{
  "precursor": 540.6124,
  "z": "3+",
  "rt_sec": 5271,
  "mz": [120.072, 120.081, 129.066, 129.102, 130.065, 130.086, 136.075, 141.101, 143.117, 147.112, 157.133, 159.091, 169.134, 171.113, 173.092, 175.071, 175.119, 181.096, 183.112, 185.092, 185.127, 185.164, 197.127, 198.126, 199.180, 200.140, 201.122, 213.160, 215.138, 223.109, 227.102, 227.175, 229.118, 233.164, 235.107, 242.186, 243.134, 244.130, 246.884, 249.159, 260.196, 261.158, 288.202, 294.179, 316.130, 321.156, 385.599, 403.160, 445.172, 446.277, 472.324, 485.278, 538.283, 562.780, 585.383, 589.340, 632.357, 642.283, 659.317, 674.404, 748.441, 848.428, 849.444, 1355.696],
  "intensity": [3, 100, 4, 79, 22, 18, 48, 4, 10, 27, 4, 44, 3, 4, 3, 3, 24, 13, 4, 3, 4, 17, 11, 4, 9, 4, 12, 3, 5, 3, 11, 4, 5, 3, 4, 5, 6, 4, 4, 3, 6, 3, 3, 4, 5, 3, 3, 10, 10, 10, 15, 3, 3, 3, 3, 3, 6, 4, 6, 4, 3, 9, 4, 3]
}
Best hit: KTENWLSEWWLK
Confidence: high
Close rivals: none
Modifications: none
Molecular formula: C78H110N18O20
Mass error: +0.6 ppm
Measured neutral mass: 1618.815 Da
Interpreted peaks: 129.102 is y1-H2O, 130.086 is y1-NH3, 147.112 is y1, 159.091 is imm(W), 242.186 is y2-H2O, 260.196 is y2, 321.156 is b5-H2O^2, 446.277 is y3, 632.357 is y4, 642.283 is b5-NH3, 659.317 is b5, 848.428 is y6

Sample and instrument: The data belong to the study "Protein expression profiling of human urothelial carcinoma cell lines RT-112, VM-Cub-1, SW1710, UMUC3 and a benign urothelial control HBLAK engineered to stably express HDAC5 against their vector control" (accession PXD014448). The biological source of the sample is Homo sapiens. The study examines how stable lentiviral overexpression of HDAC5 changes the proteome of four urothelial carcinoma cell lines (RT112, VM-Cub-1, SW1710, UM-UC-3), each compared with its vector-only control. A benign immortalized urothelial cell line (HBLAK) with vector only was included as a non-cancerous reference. Conditions of this sample: strain: VM-CUB-1; material: cultured cells; genotype: empty vector control; health: urothelial carcinoma; medium: DMEM GlutaMAX with 10% fetal calf serum. Digestion protease: trypsin. Measured on Q Exactive (HCD).